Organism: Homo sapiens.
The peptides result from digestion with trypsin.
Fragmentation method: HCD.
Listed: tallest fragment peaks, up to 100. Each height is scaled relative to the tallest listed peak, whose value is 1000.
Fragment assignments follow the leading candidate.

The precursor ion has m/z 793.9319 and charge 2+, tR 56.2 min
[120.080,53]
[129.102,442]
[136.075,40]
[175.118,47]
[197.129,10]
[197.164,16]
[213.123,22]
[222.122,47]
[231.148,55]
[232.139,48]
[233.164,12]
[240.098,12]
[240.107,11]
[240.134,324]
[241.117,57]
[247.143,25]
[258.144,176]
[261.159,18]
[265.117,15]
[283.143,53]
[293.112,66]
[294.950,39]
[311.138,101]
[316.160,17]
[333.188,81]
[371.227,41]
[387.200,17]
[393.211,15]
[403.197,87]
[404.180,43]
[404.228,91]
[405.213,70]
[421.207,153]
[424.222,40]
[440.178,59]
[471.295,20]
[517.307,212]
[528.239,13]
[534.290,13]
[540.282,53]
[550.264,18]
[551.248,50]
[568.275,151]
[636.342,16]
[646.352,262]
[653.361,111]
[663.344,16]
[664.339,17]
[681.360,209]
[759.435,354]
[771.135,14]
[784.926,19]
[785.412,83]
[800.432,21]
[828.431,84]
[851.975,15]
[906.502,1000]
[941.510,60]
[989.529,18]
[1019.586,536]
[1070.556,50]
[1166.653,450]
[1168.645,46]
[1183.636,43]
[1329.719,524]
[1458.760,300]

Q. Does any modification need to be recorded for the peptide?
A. No, none to report.

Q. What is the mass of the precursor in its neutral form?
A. Applying (m/z − 1.00728) × 2 yields 1585.849 Da.

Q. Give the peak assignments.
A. 175.118 y1 | 232.139 y2 | 333.188 y3 | 404.228 y4 | 517.307 y5 | 646.352 y6 | 759.435 y7 | 906.502 y8 | 1019.586 y9 | 1166.653 y10 | 1329.719 y11 | 1458.760 y12 | 258.144 b2 | 421.207 b3 | 568.275 b4 | 681.360 b5 | 828.431 b6 | 941.510 b7 | 1070.556 b8 | 1183.636 b9 | 316.160 y3-17 | 387.200 y4-17 | 240.134 b2-18 | 241.117 b2-17 | 403.197 b3-18 | 404.180 b3-17 | 550.264 b4-18 | 551.248 b4-17 | 663.344 b5-18 | 664.339 b5-17 | 393.211 a3 | 540.282 a4 | 653.361 a5 | 800.432 a6 | 784.926 precursor-18^2+ | 785.412 precursor-17^2+ | 233.164 internal FI-28 | 261.159 internal FI | 265.117 internal EY-28 | 283.143 internal YF-28 | 293.112 internal EY | 311.138 internal YF | 424.222 internal YFI | 440.178 internal EYF | 120.080 imm. F | 136.075 imm. Y

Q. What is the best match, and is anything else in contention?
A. KEYFIFLELATGR
Estimated probability: 99%

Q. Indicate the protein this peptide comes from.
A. CaM kinase-like vesicle-associated protein (CAMKV, Q8NCB2), residues 93 to 105.

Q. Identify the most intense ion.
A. The peak at m/z 906.502 is the ion y8, which here means the last 8 residues (FLELATGR), charge 1+.

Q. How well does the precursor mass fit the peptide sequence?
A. Theoretical m/z 793.9325; mass error -0.7 ppm.